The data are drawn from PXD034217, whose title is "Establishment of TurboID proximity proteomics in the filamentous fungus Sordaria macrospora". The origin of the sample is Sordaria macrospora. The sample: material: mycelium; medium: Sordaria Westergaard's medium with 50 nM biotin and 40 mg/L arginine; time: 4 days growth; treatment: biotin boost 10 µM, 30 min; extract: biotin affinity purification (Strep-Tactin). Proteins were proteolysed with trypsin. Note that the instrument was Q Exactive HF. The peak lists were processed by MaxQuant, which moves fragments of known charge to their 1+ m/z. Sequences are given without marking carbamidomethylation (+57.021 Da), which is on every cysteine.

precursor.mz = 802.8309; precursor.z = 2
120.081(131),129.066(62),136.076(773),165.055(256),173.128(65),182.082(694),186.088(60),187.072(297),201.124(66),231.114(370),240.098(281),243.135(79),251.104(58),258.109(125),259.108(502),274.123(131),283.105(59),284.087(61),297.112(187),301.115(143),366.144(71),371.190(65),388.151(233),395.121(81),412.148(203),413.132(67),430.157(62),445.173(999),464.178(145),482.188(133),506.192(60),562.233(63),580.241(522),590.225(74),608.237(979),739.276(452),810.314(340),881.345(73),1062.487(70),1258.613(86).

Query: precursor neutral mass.
The m/z less the proton mass (1.00728), all multiplied by 2, is 1603.647 Da.

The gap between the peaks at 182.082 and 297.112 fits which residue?
It works out to 115.030, which fits aspartate (D) (residue mass 115.027).

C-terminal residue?
Residue: tyrosine (Y).

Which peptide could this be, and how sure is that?
(pyro)-QFEGYMAAIEQGDY (99%)

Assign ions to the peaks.
imm. F: 120.08
imm. Y: 136.08
y1: 182.08
internal QG: 186.09
internal EG: 187.07
a2: 231.11
internal EQ-H2O: 240.10
internal IE: 243.14
internal EQ: 258.11
b2: 259.11
internal MAA: 274.12
y2: 297.11
internal QGD: 301.12
internal IEQ: 371.19
b3: 388.15
internal EQGD: 430.16
b4: 445.17
y4-H2O: 464.18
y4: 482.19
a5: 580.24
b5-H2O: 590.23
b5: 608.24
b6: 739.28
b7: 810.31
b8: 881.35

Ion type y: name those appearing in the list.
y1, y2 and y4.

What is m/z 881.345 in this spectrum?
mz=881.345; ion=b8; description=the first 8 residues (QFEGYMAA), charge 1+

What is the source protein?
Uncharacterized protein (SMACR_02584, A0A8S8ZY91), residues 233 to 246.

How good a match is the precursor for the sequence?
Theoretical m/z = 802.8323, thus error = -1.8 ppm.